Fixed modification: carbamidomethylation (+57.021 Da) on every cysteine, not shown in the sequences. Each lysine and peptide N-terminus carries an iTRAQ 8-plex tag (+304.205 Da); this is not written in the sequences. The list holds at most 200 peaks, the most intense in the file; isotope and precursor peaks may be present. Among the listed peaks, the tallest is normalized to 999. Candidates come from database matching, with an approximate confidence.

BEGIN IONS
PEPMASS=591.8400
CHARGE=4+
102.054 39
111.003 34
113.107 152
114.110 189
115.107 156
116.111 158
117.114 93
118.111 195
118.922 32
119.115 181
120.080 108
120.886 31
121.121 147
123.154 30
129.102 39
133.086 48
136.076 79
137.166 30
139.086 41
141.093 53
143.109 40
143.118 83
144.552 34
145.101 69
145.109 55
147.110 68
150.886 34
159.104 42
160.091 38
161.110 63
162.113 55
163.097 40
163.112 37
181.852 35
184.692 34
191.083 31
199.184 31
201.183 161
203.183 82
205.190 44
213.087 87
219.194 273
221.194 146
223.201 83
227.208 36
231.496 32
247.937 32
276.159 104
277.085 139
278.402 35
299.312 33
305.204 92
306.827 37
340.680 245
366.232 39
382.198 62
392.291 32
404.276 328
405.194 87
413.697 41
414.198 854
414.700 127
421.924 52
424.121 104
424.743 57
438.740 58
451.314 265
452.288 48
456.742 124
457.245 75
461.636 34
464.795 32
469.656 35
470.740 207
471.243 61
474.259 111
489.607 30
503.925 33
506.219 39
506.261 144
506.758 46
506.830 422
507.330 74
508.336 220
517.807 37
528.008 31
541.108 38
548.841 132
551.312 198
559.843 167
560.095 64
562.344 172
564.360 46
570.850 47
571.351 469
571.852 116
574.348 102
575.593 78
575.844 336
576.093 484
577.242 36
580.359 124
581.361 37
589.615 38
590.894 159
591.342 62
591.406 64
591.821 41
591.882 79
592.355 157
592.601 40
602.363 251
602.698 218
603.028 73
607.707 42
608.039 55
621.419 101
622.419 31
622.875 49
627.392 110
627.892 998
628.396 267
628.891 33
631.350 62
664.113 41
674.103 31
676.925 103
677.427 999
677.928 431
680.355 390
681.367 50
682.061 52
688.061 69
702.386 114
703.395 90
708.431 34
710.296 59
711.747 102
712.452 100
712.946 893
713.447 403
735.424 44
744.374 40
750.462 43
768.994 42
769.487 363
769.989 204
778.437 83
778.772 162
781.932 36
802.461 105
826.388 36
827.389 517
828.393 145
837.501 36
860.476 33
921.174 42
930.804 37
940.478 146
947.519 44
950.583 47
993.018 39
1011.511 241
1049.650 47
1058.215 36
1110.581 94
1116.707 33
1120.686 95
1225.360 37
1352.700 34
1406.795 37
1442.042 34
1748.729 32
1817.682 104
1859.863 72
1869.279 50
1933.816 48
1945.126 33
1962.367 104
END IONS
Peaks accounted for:
y1: 451.31
y2: 580.36
y3(2+): 506.83
y4(2+): 571.35
y5(2+): 627.89
y6(2+): 677.43
y7(2+): 712.95
y8(2+): 769.49
y9(3+): 562.34
b1: 404.28
b2: 551.31
b3: 680.36
b4: 827.39
b5: 940.48
b6: 1011.51
b7: 1110.58
b9: 1352.70
b6-64: 947.52
precursor-64(4+): 575.84
internal M[Oxidation]E: 277.09
internal M[Oxidation]EM[Oxidation]: 424.12
imm. E: 102.05
tag reporter: 113.11
tag reporter: 114.11
tag reporter: 115.11
tag reporter: 116.11
tag reporter: 117.11
tag reporter: 118.11
tag reporter: 119.12
tag reporter: 121.12
y3(2+)+i: 507.33
y4(2+)+i: 571.85
precursor-64(4+)+i: 576.09
y2+i: 581.36
y5(2+)+i: 628.40
y5(2+)+2i: 628.89
y6(2+)+i: 677.93
b3+i: 681.37
y7(2+)+i: 713.45
y8(2+)+i: 769.99
b4+i: 828.39
Putative peptide: VM[Oxidation]EM[Oxidation]LAVLEKEK [0.99]
Calculated mass: 2363.3572 Da
Bond coverage: 11 of 11
Neutral mass: 2363.331 Da
Order taken from the database: none

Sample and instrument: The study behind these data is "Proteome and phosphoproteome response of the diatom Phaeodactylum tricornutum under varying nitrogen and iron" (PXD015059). Organism: Phaeodactylum tricornutum. Trypsin digestion, iTRAQ 8-plex labelling, fractionation, IMAC phosphopeptide enrichment for phospho runs, LC-MS/MS on LTQ Orbitrap Velos or Velos Pro. Conditions of this sample: material: cells; fraction: fraction 3. Acquired on LTQ Orbitrap Velos.